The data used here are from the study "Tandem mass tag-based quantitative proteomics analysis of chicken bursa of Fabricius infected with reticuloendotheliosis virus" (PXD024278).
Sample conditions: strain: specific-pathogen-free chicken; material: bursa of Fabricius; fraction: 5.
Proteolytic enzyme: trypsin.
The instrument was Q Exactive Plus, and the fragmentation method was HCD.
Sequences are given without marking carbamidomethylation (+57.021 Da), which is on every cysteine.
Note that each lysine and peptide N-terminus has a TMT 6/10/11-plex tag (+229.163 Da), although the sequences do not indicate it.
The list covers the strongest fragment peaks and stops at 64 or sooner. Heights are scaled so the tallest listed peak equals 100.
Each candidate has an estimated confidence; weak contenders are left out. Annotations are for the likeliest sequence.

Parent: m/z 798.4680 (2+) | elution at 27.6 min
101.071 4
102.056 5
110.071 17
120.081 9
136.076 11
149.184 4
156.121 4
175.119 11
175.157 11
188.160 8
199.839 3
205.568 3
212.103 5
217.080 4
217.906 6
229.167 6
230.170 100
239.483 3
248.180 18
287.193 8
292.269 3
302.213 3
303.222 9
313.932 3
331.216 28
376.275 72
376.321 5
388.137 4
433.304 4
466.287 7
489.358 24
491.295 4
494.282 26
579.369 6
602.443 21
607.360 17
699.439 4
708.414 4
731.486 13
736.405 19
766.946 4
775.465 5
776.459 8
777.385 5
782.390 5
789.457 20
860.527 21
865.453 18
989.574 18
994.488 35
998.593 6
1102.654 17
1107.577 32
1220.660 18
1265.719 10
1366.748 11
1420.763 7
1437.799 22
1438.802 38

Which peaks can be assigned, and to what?
376.275 = y(1), 489.358 = y(2), 602.443 = y(3), 731.486 = y(4), 860.527 = y(5), 989.574 = y(6), 1102.654 = y(7), 1265.719 = y(8), 331.216 = b(1), 494.282 = b(2), 607.360 = b(3), 736.405 = b(4), 865.453 = b(5), 994.488 = b(6), 1107.577 = b(7), 1220.660 = b(8), 303.222 = a(1), 466.287 = a(2), 579.369 = a(3), 708.414 = a(4), 789.457 = prec-H2O 2+, 388.137 = internal-EEE, 102.056 = immonium E, 136.076 = immonium Y, 230.170 = cleaved tag

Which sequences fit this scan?
TYLEEELIK
Estimated confidence: 0.99
Alternatives: n/a

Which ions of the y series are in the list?
y1, y2, y3, y4, y5, y6, y7 and y8.

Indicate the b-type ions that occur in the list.
b1, b2, b3, b4, b5, b6, b7 and b8.